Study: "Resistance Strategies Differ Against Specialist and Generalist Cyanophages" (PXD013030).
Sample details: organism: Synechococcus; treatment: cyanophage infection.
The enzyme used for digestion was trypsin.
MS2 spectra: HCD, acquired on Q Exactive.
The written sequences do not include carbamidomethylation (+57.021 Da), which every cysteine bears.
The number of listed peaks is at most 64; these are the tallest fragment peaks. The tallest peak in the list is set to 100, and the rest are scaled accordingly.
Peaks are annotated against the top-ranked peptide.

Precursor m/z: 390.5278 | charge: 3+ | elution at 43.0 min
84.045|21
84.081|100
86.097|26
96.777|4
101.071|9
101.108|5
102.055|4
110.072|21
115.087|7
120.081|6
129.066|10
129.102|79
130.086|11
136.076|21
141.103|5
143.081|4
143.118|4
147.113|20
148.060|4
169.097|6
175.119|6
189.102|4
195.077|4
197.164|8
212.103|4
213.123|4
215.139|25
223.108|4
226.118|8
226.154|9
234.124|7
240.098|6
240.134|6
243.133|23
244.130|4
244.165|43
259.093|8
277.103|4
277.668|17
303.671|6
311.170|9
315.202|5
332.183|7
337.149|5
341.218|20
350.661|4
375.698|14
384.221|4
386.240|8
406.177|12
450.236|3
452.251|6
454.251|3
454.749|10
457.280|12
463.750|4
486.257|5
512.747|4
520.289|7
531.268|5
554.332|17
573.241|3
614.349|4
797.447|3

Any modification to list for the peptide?
No, there is none to report.

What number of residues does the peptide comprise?
Residues: 10.

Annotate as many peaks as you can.
y1 147.11 | y2 244.17 | y3 341.22 | y5^2+ 303.67 | y6^2+ 332.18 | y7^2+ 375.70 | y1-18 129.10 | y1-17 130.09 | y2-18 226.15 | y4-17 452.25 | y9-17^2+ 512.75 | b2-17 240.10 | b7-18^2+ 406.18 | a1 101.07 | Q-17 immonium 84.05 | K-17 immonium 84.08 | K immonium 101.11 | H immonium 110.07 | Y immonium 136.08

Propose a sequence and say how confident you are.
{"QQYSGHQPPK": 0.99}

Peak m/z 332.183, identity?
m/z 332.183 = y6^2+; the last 6 residues (GHQPPK), charge 2+.